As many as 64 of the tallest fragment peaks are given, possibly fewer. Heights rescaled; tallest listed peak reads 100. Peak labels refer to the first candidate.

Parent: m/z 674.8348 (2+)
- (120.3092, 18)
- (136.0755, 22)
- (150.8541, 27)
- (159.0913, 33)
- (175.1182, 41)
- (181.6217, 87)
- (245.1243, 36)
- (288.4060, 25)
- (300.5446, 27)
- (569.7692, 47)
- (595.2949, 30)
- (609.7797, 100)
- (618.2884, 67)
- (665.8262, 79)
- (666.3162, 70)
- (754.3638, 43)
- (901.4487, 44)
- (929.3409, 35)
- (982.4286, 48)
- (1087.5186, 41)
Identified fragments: Imm-W 159.09, y1 175.12, y2-NH3 245.12, y8 2+ 569.77, y4 595.29, y9-NH3 2+ 609.78, y9 2+ 618.29, parent-H2O 2+ 665.83, parent-NH3 2+ 666.32, b6 754.36, b7 901.45, y7 982.43, b8 1087.52
Peptide candidates:
* LPREEEFWSR (confidence 0.99)
Mods: none | Formula: C61H89N17O18 | Calculated mass: 1347.6571 Da | Intensity explained: 74% | Bond coverage: 7 of 9

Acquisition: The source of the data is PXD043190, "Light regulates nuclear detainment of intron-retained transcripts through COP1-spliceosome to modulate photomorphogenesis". Origin (species): Arabidopsis thaliana. The sample: genotype: DCS1 overexpression (YFP tag); treatment: immunoprecipitation bait DCS1 (YFP tag). Digestion was done with trypsin. The spectra come from Orbitrap Fusion, and fragmentation was by HCD.